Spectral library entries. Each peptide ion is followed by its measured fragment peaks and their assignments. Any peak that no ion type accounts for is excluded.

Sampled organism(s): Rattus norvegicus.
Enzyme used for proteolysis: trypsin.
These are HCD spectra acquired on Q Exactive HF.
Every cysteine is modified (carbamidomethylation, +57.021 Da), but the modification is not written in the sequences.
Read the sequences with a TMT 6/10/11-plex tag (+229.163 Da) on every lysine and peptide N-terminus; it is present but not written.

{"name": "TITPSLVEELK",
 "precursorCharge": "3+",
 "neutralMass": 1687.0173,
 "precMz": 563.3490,
 "peaks": [[376.276, 1000, "y(1)"], [842.521, 565, "b(6)"], [729.435, 558, "b(5)"], [489.361, 545, "y(2)"], [747.449, 477, "y(4)"], [618.404, 392, "y(3)"], [711.425, 381, "b(5)-H2O"], [545.352, 298, "b(3)"], [230.171, 275, "intact tag"], [102.055, 117, "imm. E"], [814.529, 110, "a(6)"], [941.589, 108, "b(7)"], [229.119, 106, "int(VE)"], [444.304, 104, "b(2)"], [846.517, 83, "y(5)"], [527.338, 74, "b(3)-H2O"], [600.395, 71, "y(3)-H2O"], [824.508, 70, "b(6)-H2O"], [201.124, 64, "int(SL)"], [259.094, 57, "int(EE)"], [231.099, 49, "int(EE-CO)"]]}
ID confidence: 99%

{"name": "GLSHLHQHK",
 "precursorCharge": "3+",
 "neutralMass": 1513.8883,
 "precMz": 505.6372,
 "peaks": [[110.072, 1000, "imm. H"], [376.276, 547, "y(1)"], [624.370, 509, "b(4)"], [230.171, 502, "intact tag"], [513.339, 427, "y(2)"], [737.452, 289, "b(5)"], [312.689, 223, "b(4)^2"], [487.310, 186, "b(3)"], [101.071, 159, "imm. Q"], [389.729, 149, "y(4)^2"], [641.397, 137, "y(3)"]]}
ID confidence: 99%